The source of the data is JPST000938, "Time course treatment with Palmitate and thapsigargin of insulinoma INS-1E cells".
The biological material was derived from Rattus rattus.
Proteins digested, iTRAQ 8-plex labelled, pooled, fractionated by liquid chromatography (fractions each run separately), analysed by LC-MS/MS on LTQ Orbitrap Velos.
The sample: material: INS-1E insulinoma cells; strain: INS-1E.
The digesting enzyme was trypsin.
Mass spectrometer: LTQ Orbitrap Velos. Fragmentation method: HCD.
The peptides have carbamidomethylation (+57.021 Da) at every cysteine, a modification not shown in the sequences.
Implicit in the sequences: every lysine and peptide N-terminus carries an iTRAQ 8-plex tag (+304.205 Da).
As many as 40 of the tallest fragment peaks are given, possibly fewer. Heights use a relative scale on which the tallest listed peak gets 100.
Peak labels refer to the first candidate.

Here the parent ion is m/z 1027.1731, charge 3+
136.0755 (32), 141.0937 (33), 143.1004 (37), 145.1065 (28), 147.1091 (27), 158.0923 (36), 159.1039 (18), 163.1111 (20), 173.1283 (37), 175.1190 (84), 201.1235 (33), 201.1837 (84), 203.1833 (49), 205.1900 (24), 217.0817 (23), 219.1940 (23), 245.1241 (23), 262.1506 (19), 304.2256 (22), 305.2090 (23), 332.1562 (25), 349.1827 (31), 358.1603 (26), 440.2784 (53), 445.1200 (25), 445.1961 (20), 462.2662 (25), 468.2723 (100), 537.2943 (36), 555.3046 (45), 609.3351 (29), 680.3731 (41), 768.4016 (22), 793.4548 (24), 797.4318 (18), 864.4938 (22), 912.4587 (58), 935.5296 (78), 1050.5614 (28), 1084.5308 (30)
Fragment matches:
ion	m/z
b1	468.2723
y1	175.1190
y9	935.5296
b5	912.4587
a1	440.2784
b2	555.3046
y6	680.3731
SL-CO internal	173.1283
y1-NH3	158.0923
b2-H2O	537.2943
SL internal	201.1235
immonium Y	136.0755
y3	349.1827
y20^2	1084.5308
y5	609.3351
y10	1050.5614
LED internal	358.1603
y3-NH3	332.1562
y4	462.2662
y7	793.4548
cleaved tag	305.2090
SE internal	217.0817
y2-NH3	245.1241
y8	864.4938
y14^2	768.4016
SLED internal	445.1961
y2	262.1506
b4	797.4318
Potential peptides:
  YSLEDVSETSEQSNRDAALAFLSSR (high, 99%)
Monoisotopic mass: 3078.5049 Da; Cleavages seen: 15 of 24; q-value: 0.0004; Protein match: U5 small nuclear ribonucleoprotein TSSC4 (Tssc4, Q5XIB1); Position in protein: 162-186; Residues whose order the peaks leave open: L3-E4, V6-E11, Q12-R15